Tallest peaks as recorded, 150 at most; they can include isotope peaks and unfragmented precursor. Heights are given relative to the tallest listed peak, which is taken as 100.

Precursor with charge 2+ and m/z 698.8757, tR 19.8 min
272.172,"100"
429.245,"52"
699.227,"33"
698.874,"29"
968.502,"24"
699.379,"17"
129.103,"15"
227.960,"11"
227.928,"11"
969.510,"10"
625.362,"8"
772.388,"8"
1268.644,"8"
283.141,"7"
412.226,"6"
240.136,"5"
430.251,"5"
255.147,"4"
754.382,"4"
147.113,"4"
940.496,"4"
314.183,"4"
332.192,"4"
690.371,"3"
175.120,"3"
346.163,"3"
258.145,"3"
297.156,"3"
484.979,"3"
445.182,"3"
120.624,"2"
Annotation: 129.103: y1-H2O; 147.113: y1; 258.145: y2-NH3; 283.141: PGQ internal; 297.156: b3-NH3; 314.183: b3; 332.192: y3; 412.226: y4-NH3; 429.245: y4; 430.251: y4 13C; 625.362: y6; 690.371: prec-NH3^2+; 698.874: prec^2+; 699.379: prec^2+ 13C; 754.382: b7-H2O; 772.388: b7; 968.502: b9; 969.510: b9 13C; 1268.644: y12
Best hit: KGQESIEPVPGQK (tentative, 50%); or KGQESLEPVPGQK (tentative, 50%)
These differ only by I and L, which have the same mass.
Measured neutral mass: 1395.737 Da

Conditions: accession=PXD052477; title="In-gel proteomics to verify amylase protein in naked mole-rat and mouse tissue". The study's record names Mus musculus and Heterocephalus glaber. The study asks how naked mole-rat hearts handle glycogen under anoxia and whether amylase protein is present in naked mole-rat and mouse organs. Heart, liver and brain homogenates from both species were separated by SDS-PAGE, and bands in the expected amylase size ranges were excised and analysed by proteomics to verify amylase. Sample details: extract: in-gel tryptic digest. Peptides were produced with trypsin as the protease. Tandem mass spectra were obtained on Orbitrap Exploris 480 by means of HCD fragmentation.